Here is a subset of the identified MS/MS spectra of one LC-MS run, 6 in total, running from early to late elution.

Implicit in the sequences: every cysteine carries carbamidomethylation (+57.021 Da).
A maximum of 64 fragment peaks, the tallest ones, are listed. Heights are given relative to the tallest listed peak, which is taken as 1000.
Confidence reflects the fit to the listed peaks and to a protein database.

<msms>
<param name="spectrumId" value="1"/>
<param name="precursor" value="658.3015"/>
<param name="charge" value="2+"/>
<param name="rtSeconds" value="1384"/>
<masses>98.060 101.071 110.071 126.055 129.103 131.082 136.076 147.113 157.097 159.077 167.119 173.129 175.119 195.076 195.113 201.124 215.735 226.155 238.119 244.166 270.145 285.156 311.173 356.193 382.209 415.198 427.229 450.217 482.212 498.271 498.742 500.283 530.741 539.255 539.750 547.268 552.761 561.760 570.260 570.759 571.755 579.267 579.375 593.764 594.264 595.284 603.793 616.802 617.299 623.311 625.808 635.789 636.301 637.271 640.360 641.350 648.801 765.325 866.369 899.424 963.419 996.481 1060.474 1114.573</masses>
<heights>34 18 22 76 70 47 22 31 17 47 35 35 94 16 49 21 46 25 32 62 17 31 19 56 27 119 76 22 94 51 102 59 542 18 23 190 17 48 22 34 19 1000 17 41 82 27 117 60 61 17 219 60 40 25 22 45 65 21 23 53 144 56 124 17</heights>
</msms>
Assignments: 101.071: immonium Q, 131.082: a2, 159.077: b2, 167.119: internal-PP-CO, 175.119: y1, 195.113: internal-PP, 238.119: b3-H2O, 450.217: y8-CH4SO++, 482.212: y8++, 498.742: y9-CH4SO++, 530.741: y9++, 547.268: y10-CH4SO++, 570.260: y10-H2O++, 570.759: y10-NH3++, 579.267: y10++, 765.325: y6, 866.369: y7, 899.424: y8-CH4SO, 963.419: y8, 996.481: y9-CH4SO, 1060.474: y9
Possible identities:
* ASPPPTQAEM(ox)DR (99%)

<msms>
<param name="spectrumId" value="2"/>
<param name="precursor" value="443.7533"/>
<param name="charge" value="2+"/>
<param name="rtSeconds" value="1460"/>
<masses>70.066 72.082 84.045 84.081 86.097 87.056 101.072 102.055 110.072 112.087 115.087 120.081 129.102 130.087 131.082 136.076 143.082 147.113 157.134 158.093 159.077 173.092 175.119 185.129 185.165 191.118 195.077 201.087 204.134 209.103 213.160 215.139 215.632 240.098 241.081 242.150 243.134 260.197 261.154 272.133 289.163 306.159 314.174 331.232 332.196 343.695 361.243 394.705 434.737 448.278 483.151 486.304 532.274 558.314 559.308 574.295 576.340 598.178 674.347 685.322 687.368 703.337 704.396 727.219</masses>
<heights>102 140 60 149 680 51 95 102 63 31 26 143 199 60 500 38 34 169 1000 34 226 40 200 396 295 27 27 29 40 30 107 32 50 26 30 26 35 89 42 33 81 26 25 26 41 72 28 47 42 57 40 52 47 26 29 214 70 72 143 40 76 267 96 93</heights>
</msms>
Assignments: 72.082: immonium V, 84.045: immonium E-H2O, 84.081: immonium K-NH3, 86.097: immonium L/I, 102.055: immonium E, 129.102: y1-H2O, 130.087: y1-NH3, 147.113: y1, 185.165: a2, 204.134: y2, 213.160: b2, 242.150: internal-VAA, 261.154: y3, 332.196: y4, 532.274: y6, 674.347: y8
Possible identities:
* LVAAAEAGGK (99%)

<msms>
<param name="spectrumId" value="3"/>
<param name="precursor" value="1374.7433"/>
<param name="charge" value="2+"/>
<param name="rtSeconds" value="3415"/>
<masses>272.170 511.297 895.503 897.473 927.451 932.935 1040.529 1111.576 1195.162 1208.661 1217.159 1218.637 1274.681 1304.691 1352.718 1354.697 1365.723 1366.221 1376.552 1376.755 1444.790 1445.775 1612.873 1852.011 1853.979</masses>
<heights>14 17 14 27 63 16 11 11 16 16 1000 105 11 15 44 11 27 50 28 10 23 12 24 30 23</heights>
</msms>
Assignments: 272.170: y2, 511.297: y5, 895.503: y9, 897.473: b9, 1208.661: y27-NH3++, 1217.159: y27++, 1274.681: y28++, 1304.691: b14, 1365.723: parent-H2O++, 1366.221: parent-NH3++, 1444.790: y16, 1612.873: y18, 1852.011: y21, 1853.979: b21
Possible identities:
* VTDPASIGRPAAPAPPAAAAAPVSTPAAPR (90%)

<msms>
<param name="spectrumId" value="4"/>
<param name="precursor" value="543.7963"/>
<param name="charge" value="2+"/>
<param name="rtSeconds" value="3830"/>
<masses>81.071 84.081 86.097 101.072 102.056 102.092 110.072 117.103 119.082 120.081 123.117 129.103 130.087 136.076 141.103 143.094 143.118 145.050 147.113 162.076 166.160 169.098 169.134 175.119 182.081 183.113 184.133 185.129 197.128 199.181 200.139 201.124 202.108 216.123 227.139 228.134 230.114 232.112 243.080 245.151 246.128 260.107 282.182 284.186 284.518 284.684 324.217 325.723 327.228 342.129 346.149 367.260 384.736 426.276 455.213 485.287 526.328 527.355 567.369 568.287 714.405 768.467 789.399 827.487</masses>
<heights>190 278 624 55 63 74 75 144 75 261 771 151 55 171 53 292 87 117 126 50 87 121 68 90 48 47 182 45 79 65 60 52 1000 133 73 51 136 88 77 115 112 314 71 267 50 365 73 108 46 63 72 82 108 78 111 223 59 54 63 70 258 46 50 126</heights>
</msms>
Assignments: 84.081: immonium K-NH3, 86.097: immonium L/I, 102.056: immonium E, 129.103: y1-H2O, 130.087: y1-NH3, 147.113: y1, 232.112: a2, 260.107: b2, 714.405: y6, 827.487: y7
Possible identities:
* VCLPEDLIK (90%)

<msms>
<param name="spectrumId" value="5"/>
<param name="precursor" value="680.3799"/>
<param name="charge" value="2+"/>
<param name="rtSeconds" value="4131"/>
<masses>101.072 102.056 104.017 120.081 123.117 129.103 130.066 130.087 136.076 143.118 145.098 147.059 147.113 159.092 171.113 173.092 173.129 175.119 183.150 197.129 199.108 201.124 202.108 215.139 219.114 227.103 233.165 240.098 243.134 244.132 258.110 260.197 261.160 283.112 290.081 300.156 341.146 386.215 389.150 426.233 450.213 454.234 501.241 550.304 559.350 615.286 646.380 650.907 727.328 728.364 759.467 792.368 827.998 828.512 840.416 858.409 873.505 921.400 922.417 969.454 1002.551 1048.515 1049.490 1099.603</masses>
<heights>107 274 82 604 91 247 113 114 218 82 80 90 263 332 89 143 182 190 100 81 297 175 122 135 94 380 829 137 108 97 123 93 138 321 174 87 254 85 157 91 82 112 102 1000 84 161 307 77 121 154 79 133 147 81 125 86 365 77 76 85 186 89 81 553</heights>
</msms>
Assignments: 102.056: immonium E, 120.081: immonium F, 129.103: y1-H2O, 130.087: y1-NH3, 147.113: y1, 173.129: internal-IS-CO, 199.108: internal-PE-CO, 201.124: internal-IS, 215.139: internal-EI-CO, 227.103: internal-PE, 233.165: a2, 243.134: internal-EI, 260.197: y2, 261.160: b2, 300.156: internal-GEI, 341.146: internal-PEN, 454.234: internal-IPEN, 550.304: y10++, 559.350: y5, 646.380: y6, 759.467: y7, 873.505: y8, 1002.551: y9, 1099.603: y10
Possible identities:
* FIPENISGEILK (99%)

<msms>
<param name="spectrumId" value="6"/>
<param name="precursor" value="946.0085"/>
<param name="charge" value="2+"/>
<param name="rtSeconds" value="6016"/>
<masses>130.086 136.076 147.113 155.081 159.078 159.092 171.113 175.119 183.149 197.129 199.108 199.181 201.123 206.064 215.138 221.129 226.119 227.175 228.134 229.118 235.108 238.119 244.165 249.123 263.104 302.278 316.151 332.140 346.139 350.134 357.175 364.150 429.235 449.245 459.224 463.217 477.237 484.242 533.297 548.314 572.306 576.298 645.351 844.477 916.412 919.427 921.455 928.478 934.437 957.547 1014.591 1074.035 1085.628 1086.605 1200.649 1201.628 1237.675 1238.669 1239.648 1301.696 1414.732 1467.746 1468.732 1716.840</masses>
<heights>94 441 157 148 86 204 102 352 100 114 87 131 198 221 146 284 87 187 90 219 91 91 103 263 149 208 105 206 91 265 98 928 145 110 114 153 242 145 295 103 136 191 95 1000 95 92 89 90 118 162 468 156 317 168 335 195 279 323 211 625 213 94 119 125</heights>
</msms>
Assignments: 130.086: y1-NH3, 147.113: y1, 171.113: internal-GL, 197.129: internal-LT-H2O, 199.108: internal-PT, 199.181: internal-LL-CO, 201.123: internal-DL-CO, 215.138: internal-LT, 221.129: a2, 227.175: internal-LL, 229.118: internal-DL, 235.108: internal-FD-CO, 249.123: b2, 263.104: internal-FD, 346.139: b3-H2O, 357.175: internal-DAGL, 364.150: b3, 459.224: b4-H2O, 477.237: b4, 484.242: internal-PTIGD, 533.297: y5, 572.306: b5-H2O, 844.477: y8, 934.437: b9, 957.547: y9, 1014.591: y10, 1085.628: y11, 1200.649: y12, 1301.696: y13
Possible identities:
* TFDLLTDAGLPTIGDLTK (99%)

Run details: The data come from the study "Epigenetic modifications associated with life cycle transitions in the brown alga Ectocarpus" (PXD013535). The material is from Ectocarpus siliculosus. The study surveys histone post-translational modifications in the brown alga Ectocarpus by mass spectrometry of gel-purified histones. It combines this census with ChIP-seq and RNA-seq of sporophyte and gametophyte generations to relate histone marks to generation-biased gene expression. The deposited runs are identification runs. Recorded for this sample: strain: Ec32; material: histones from isolated nuclei; extract: acid-extracted histones, SDS-PAGE gel band, protease digest. Digestion enzyme: trypsin. The mass spectrometer used was Q Exactive HF-X, with HCD as the fragmentation method.